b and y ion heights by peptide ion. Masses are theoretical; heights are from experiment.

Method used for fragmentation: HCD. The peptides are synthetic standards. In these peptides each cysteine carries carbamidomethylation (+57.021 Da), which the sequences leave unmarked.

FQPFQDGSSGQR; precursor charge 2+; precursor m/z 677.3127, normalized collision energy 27
175.12:20 <y1>
276.13:340 <b2>
360.20:10 <y3>
373.19:50 <b3>
447.23:20 <y4>
491.22:30 <y9^2>
534.26:10 <y5>
539.75:929 <y10^2>
591.28:140 <y6>
706.31:130 <y7>
834.37:170 <y8>
981.44:90 <y9>
1078.49:999 <y10>

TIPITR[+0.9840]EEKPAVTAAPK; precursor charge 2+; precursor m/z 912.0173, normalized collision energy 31
147.11:30 <y1>
215.14:70 <b2>
244.17:450 <y2>
312.19:160 <b3>
315.20:80 <y3>
386.24:30 <y4>
425.28:20 <b4>
487.29:70 <y5>
649.36:20 <y12^2>
699.88:120 <y13^2>
754.45:230 <y8>
756.43:10 <y14^2>
804.95:999 <y15^2>
812.45:30 <b7>
882.54:90 <y9>
1011.58:90 <y10>
1140.63:250 <y11>
1297.71:20 <y12>
1398.76:40 <y13>
1579.87:20 <b15>
1608.90:20 <y15>

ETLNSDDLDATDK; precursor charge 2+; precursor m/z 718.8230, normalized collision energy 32
147.11:140 <y1>
231.10:400 <b2>
262.14:290 <y2>
344.18:40 <b3>
363.19:450 <y3>
434.22:589 <y4>
458.22:20 <b4>
490.21:10 <y9^2>
547.24:30 <y10^2>
549.25:509 <y5>
603.78:10 <y11^2>
662.34:370 <y6>
777.36:460 <y7>
892.39:529 <y8>
979.42:999 <y9>
1093.46:929 <y10>
1206.55:270 <y11>
1307.60:10 <y12>

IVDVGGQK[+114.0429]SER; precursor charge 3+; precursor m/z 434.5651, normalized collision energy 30
175.12:150 <y1>
213.16:160 <b2>
304.16:80 <y2>
317.17:20 <y4^2>
328.19:70 <b3>
381.20:160 <y5^2>
391.19:370 <y3>
409.71:200 <y6^2>
438.22:470 <y7^2>
487.75:290 <y8^2>
545.27:160 <y9^2>
594.80:110 <y10^2>
633.33:340 <y4>
761.39:140 <y5>
818.41:280 <y6>
875.43:999 <y7>
974.50:90 <y8>
1089.53:40 <y9>

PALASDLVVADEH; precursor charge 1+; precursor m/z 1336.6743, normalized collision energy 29
156.08:100 <y1>
169.10:70 <b2>
282.18:160 <b3>
285.12:90 <y2>
353.22:180 <b4>
400.15:100 <y3>
440.25:100 <b5>
471.18:220 <y4>
555.28:549 <b6>
570.25:509 <y5>
668.36:729 <b7>
669.32:340 <y6>
767.43:999 <b8>
782.40:250 <y7>
866.50:559 <b9>
897.43:80 <y8>
937.54:200 <b10>
984.46:130 <y9>
1052.56:400 <b11>
1055.50:100 <y10>
1168.58:60 <y11>
1181.60:280 <b12>

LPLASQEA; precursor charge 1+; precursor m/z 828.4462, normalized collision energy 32
211.14:999 <b2>
219.10:69 <y2>
324.23:620 <b3>
347.16:138 <y3>
395.27:850 <b4>
434.19:92 <y4>
482.30:321 <b5>
505.23:103 <y5>
610.36:379 <b6>
618.31:34 <y6>
715.36:597 <y7>
739.40:448 <b7>

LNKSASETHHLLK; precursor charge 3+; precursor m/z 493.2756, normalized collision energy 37
147.11:999 <y1>
228.13:240 <b2>
260.20:450 <y2>
373.28:300 <y3>
374.73:80 <y6^2>
482.76:290 <y8^2>
510.34:559 <y4>
518.28:230 <y9^2>
553.27:310 <b10^2>
561.80:380 <y10^2>
625.85:90 <y11^2>
647.40:270 <y5>
748.45:250 <y6>
877.49:70 <y7>
964.52:370 <y8>
968.48:180 <b9>
1035.56:240 <y9>
1105.54:70 <b10>
1122.59:390 <y10>

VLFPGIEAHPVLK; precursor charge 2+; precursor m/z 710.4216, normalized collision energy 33
147.11:130 <y1>
213.16:659 <b2>
260.20:100 <y2>
359.27:10 <y3>
360.23:50 <b3>
453.77:30 <y8^2>
456.32:290 <y4>
482.28:40 <y9^2>
530.81:999 <y10^2>
593.38:70 <y5>
604.35:300 <y11^2>
664.41:110 <y6>
793.46:170 <y7>
906.54:50 <y8>
963.56:220 <y9>
1060.61:599 <y10>